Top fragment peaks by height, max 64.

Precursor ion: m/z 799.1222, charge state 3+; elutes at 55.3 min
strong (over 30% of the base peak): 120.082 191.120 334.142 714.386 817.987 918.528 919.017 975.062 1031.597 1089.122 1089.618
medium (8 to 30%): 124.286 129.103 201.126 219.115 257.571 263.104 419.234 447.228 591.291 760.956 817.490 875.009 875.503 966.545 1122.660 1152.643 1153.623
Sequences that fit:
* AFDILSDIVLRPLLDPEELAR (confidence 90%)
Calculated mass: 2394.3159 Da; Precursor mass error: +12.1 ppm; Intensity explained: 83%; Bonds covered: 9 of 20; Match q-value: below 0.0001; From protein: Insulinase family protein (C3Y92_03485, A0A4P6HIV1); Order not fixed by the main ion series: A1-F2, V9-R11, P12-D15, P16-R21
Fragment assignments:
y17 2+: 975.062
y16 2+: 918.528
b3: 334.142
y6: 714.386
y19 2+ isotope: 1089.618
y19 2+: 1089.122
y14 2+ isotope: 817.987
imm F: 120.082
y18 2+: 1031.597
a2: 191.120
b2: 219.115
b4: 447.228
y10: 1152.643
internal LS: 201.126
y15 2+ isotope: 875.503
y14 2+: 817.490
y15 2+: 875.009
y13 2+: 760.956
a4: 419.234
internal FD: 263.104
y17-NH3 2+: 966.545

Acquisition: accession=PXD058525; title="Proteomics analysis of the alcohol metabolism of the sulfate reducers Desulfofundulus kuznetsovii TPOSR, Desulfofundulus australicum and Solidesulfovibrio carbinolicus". enzyme=trypsin. Data were collected with HCD fragmentation on Orbitrap Exploris 480.